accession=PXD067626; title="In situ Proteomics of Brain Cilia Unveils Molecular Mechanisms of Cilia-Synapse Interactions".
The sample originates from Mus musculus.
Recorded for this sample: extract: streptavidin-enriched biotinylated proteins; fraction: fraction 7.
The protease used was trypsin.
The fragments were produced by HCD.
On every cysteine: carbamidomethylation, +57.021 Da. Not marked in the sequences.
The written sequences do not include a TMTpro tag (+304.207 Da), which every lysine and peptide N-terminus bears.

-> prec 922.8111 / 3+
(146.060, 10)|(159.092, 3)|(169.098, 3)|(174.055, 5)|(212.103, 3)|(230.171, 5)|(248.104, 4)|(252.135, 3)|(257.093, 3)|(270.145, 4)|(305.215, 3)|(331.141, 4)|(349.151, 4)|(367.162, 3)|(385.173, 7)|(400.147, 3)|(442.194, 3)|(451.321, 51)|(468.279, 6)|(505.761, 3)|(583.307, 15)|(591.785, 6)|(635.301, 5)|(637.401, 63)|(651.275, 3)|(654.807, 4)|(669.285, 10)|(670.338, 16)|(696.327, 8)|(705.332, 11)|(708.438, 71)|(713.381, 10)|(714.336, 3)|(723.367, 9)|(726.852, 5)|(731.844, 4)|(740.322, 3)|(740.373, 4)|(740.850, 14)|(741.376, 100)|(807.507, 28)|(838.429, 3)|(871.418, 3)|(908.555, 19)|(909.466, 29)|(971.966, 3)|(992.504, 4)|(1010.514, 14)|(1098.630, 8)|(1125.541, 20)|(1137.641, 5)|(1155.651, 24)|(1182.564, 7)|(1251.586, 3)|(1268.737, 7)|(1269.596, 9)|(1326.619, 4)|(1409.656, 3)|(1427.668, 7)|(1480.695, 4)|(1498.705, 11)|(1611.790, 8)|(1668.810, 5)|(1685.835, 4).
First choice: YDSAPATDGSGTALGW[+3.9949]TVAWK
Confidence in the match: high, 90%
Chemical formula: C112[13C]14H190N26[15N]4O39 | Precursor error: -1.5 ppm | Explained intensity: 83% | Backbone bonds with an ion: 20 of 20 | Observed mass: 2765.411 Da | Stretches of unproven order: none
Annotation: 451.321 [y1] | 637.401 [y2] | 708.438 [y3] | 807.507 [y4] | 908.555 [y5] | 1098.630 [y6] | 1155.651 [y7] | 1268.737 [y8] | 468.279 [b1] | 583.307 [b2] | 670.338 [b3] | 741.376 [b4] | 838.429 [b5] | 909.466 [b6] | 1010.514 [b7] | 1125.541 [b8] | 1182.564 [b9] | 1269.596 [b10] | 1326.619 [b11] | 1427.668 [b12] | 1498.705 [b13] | 1611.790 [b14] | 1668.810 [b15] | 1137.641 [y7-18] | 723.367 [b4-18] | 992.504 [b7-18] | 1251.586 [b10-18] | 1409.656 [b12-18] | 1480.695 [b13-18] | 713.381 [a4] | 169.098 [int AP] | 248.104 [int GW[+3.9949]] | 252.135 [int PAT-18] | 270.145 [int PAT] | 331.141 [int GW[+3.9949]T-18] | 349.151 [int GW[+3.9949]T] | 385.173 [int PATD] | 442.194 [int PATDG] | 159.092 [Imm-W] | 305.215 [tag ion]